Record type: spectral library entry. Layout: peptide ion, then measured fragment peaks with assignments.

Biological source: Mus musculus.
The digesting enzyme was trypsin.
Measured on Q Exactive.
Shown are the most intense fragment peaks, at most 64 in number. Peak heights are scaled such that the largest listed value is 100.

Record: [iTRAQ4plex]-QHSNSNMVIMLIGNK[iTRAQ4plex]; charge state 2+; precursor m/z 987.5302
110.071	21	H immonium
138.055	5	?
145.109	45	intact tag
159.092	5	?
162.135	6	?
175.119	10	?
202.082	7	int SN
217.137	6	int IM-CO
225.098	10	int HS
228.182	13	?
245.131	7	int IM
245.173	11	a1
256.315	4	?
265.821	4	?
269.678	4	?
273.168	36	b1
289.045	4	?
291.215	55	y1
301.200	4	?
344.200	8	int MVI
348.235	6	?
363.214	5	?
382.233	9	a2
384.181	4	?
388.232	8	y2-NH3
397.687	7	?
403.158	5	int SNSN
405.258	24	y2
406.692	20	?
410.228	13	b2
412.268	6	?
445.252	6	y3-NH3
447.165	6	int NSNM
458.206	4	?
462.279	100	y3
472.212	22	b7++
485.250	4	?
497.259	8	b3
521.745	6	b8++
534.196	7	?
575.363	35	y4
578.290	4	b9++
611.303	16	b4
651.244	5	?
654.231	5	?
660.322	4	?
671.257	9	?
688.448	20	y5
770.320	6	?
782.288	7	?
795.356	9	b6-NH3
812.377	28	b6
819.490	19	y6
850.445	17	?
898.390	8	?
915.423	6	a7
926.393	11	b7-NH3
932.572	13	y7
943.416	26	b7
997.465	6	?
1025.458	9	b8-NH3
1042.486	18	b8
1138.537	4	b9-NH3
1155.578	7	b9
Est. probability: 99%

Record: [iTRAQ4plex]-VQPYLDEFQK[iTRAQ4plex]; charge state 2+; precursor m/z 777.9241
120.081	6	F immonium
136.076	21	Y immonium
145.109	100	intact tag
175.119	12	?
208.108	8	?
216.182	34	a1
228.182	11	?
229.119	5	int LD
230.198	5	?
233.128	25	int PY-CO
244.177	61	b1
245.077	7	int DE
249.160	8	?
258.193	9	?
261.123	25	int PY
261.205	7	?
291.215	75	y1
344.161	6	?
344.241	13	a2
358.160	5	int LDE
372.156	8	?
372.236	42	b2
374.207	8	int PYL
387.236	8	?
392.181	10	int YLD
401.264	20	y2-H2O
402.246	41	y2-NH3
419.273	35	y2
457.244	5	?
489.234	21	int PYLD
516.278	10	?
531.304	5	?
566.342	62	y3
573.301	11	?
590.282	6	?
599.281	6	?
600.266	11	?
604.357	7	a4
618.279	12	int PYLDE
632.352	13	b4
647.334	11	y9-H2O++
677.374	21	y4-H2O
678.369	7	?
690.415	7	?
695.385	58	y4
765.342	7	int PYLDEF
810.412	42	y5
860.463	8	b6
886.536	12	?
893.407	6	?
923.496	30	y6
983.588	28	?
1040.611	37	?
1086.559	20	y7
1165.604	6	y8-H2O
1166.588	6	y8-NH3
1169.655	18	?
1183.612	71	y8
1280.684	5	?
1293.657	9	y9-H2O
1294.646	20	y9-NH3
1298.693	19	?
1410.739	9	?
1411.778	30	?
Est. probability: 99%